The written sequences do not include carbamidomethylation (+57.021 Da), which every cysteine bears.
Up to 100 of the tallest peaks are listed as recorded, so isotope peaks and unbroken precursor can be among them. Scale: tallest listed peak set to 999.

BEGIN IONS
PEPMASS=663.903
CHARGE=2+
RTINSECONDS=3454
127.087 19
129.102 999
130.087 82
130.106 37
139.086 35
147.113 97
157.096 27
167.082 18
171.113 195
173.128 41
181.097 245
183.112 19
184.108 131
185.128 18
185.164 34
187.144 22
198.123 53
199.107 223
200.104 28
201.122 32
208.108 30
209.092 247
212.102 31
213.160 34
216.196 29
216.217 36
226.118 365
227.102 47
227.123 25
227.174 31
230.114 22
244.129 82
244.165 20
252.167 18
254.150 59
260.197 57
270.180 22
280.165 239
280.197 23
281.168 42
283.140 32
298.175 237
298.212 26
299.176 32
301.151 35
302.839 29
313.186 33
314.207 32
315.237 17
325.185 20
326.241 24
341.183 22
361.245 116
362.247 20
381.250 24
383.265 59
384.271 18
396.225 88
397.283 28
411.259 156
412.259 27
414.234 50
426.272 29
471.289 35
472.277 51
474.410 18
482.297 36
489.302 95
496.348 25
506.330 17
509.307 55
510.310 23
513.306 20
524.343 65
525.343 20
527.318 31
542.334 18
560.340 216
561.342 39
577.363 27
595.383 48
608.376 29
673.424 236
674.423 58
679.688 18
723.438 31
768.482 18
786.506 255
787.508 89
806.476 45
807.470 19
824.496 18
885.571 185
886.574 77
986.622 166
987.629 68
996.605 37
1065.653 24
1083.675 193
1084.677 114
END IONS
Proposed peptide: DKPTVILAQTIK
Posterior probability: 99%
Theoretical neutral mass: 1325.7919 Da
Intensity explained: 67%
Backbone bonds with an ion: 10 of 11
From protein: Pyruvate dehydrogenase E1 component (aceE, B4F0Y8)
Residues whose order the peaks leave open: D1-K2
Fragment matches:
147.113	y1
260.197	y2
361.245	y3
489.302	y4
560.340	y5
673.424	y6
786.506	y7
885.571	y8
986.622	y9
1083.675	y10
542.334	y10++
244.129	b2
341.183	b3
129.102	y1-H2O
130.087	y1-NH3
471.289	y4-H2O
472.277	y4-NH3
1065.653	y10-H2O
226.118	b2-H2O
227.102	b2-NH3
313.186	a3
280.165	PTV-H2O internal
283.140	AQT-H2O internal
298.175	PTV internal
298.212	ILA internal
301.151	AQT internal
314.207	TVI internal
326.241	VIL internal
397.283	VILA internal
411.259	PTVI internal
414.234	LAQT internal
426.272	KPTV internal
524.343	PTVIL internal
595.383	PTVILA internal
130.106	y1-H2O M+1
227.123	b2-H2O M+1
281.168	PTV-H2O internal M+1
299.176	PTV internal M+1
362.247	y3 M+1
412.259	PTVI internal M+1
525.343	PTVIL internal M+1
561.342	y5 M+1
674.423	y6 M+1
787.508	y7 M+1
886.574	y8 M+1
987.629	y9 M+1
1084.677	y10 M+1

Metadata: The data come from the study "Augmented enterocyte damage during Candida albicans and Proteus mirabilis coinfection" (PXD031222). The study's record names Candida albicans and Proteus mirabilis HI4320. Sample details: strain: HI4320; medium: KBM cell culture medium; treatment: none (unconditioned medium); time: 5 h. Proteolysis: trypsin. MS used: Q Exactive HF.